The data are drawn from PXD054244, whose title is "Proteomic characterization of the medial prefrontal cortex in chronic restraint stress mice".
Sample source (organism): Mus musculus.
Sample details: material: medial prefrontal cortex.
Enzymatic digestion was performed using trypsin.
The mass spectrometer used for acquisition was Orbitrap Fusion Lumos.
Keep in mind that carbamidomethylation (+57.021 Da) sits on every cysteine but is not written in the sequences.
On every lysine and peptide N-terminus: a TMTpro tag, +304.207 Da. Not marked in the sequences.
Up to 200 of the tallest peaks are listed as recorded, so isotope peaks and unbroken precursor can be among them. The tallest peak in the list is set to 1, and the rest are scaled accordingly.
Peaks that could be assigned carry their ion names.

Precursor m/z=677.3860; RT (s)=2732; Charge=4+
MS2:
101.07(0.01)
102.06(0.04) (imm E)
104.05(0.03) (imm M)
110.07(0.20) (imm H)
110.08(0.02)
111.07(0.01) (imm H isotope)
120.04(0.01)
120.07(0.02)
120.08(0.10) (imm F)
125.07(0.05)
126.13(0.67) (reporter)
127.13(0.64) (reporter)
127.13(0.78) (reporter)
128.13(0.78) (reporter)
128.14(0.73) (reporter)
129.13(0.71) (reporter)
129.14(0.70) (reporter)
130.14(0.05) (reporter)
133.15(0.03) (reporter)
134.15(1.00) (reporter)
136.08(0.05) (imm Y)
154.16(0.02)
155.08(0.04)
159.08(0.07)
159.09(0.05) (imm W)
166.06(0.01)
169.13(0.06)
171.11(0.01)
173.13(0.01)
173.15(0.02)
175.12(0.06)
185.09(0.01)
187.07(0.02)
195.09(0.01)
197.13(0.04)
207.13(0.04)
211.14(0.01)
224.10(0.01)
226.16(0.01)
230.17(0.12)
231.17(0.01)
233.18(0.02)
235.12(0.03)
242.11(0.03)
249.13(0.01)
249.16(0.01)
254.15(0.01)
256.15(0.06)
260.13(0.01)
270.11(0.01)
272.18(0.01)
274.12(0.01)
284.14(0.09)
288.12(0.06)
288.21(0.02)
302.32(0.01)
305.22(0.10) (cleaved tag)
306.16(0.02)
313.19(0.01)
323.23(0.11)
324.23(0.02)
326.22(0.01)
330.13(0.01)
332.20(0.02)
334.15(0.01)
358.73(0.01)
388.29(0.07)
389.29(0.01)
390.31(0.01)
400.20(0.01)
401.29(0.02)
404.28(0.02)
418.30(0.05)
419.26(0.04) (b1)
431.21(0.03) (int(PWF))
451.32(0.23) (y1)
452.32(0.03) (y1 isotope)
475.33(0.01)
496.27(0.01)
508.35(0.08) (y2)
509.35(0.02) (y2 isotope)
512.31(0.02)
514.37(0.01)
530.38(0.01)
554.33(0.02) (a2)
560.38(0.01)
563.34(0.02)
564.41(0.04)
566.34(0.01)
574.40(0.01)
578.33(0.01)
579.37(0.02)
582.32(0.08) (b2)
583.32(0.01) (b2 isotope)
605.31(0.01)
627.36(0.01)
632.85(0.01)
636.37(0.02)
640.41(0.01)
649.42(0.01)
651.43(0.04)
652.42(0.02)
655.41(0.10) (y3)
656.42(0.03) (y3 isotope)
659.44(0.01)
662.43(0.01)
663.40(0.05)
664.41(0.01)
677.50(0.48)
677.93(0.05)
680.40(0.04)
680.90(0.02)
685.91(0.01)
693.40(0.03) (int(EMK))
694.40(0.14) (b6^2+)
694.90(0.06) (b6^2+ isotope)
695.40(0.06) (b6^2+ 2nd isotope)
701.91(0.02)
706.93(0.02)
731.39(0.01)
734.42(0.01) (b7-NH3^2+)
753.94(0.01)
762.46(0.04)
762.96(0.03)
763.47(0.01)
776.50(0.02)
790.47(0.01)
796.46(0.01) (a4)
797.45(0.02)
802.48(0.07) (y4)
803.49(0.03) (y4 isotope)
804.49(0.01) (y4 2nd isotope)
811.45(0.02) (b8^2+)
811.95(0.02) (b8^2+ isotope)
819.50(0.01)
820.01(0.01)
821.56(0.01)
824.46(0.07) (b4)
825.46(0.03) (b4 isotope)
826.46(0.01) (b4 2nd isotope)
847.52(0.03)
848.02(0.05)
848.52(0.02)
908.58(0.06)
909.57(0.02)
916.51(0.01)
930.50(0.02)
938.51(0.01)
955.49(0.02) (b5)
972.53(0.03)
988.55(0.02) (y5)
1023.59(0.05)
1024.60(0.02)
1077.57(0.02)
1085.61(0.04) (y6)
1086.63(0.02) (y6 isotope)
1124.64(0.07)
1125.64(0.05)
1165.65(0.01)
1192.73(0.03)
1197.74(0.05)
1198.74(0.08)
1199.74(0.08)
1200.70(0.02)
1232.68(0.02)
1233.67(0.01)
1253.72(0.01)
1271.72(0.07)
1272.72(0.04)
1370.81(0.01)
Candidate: NYIEMKPHPWFFGK
Conf.: confident
Modified residues: only the fixed ones | Monoisotopic mass: 2705.4974 Da | Bond coverage: 11 of 13 | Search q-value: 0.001 | Source protein: Growth factor receptor-bound protein 2 (Grb2, Q60631) | Location: 51-64 | Observed mass: 2705.515 Da | Stretches of unproven order: I3-E4, P7-H8